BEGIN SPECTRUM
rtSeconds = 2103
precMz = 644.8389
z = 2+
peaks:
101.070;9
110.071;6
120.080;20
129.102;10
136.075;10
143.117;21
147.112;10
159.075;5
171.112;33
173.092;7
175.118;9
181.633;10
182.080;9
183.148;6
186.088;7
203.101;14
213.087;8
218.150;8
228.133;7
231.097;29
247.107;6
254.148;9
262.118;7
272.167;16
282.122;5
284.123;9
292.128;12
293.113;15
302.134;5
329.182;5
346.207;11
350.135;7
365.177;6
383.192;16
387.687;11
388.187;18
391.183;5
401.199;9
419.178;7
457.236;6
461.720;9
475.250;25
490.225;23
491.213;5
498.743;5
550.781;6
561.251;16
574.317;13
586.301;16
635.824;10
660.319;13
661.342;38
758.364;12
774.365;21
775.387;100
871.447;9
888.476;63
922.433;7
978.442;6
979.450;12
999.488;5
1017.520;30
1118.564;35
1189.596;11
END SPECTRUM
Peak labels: 147.112 [y1 +K]; 218.150 [y2 +A]; 346.207 [y3 +Q]; 475.250 [y4 +E]; 574.317 [y5 +V]; 661.342 [y6 +S]; 775.387 [y7 +N]; 888.476 [y8 +I]; 1017.520 [y9 +E]; 1118.564 [y10 +T]; 1189.596 [y11 +A]; 171.112 [b2 +VA]; 401.199 [b4 +TE]; 129.102 [y1-H2O]; 329.182 [y3-NH3]; 457.236 [y4-H2O]; 758.364 [y7-NH3]; 871.447 [y8-NH3]; 550.781 [y10-H2O 2+]; 586.301 [y11-H2O 2+]; 254.148 [b3-H2O]; 383.192 [b4-H2O]; 143.117 [a2]; 635.824 [prec-H2O 2+]; 173.092 [internal AT]; 203.101 [internal TE-CO]; 213.087 [internal TE-H2O]; 228.133 [internal IN]; 231.097 [internal TE]; 284.123 [internal ATE-H2O]; 302.134 [internal ATE]; 101.070 [Q immonium]
Candidate: VATEINSVEQAK
Reliability: high, 99%
Competing matches: n/a
Calculated mass: 1287.6670 Da
Backbone bonds with an ion: 11 of 11
Observed mass: 1287.663 Da
Cleavage: one end was not made by the enzyme
Residues the ladder does not order: none

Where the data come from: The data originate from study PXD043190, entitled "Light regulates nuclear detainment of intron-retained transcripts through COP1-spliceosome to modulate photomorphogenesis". This one is from Arabidopsis thaliana. Conditions of this sample: genotype: DCS2 overexpression (YFP tag); treatment: immunoprecipitation bait DCS2 (YFP tag). Protein cleavage by trypsin. Run on Orbitrap Fusion, fragmented with HCD.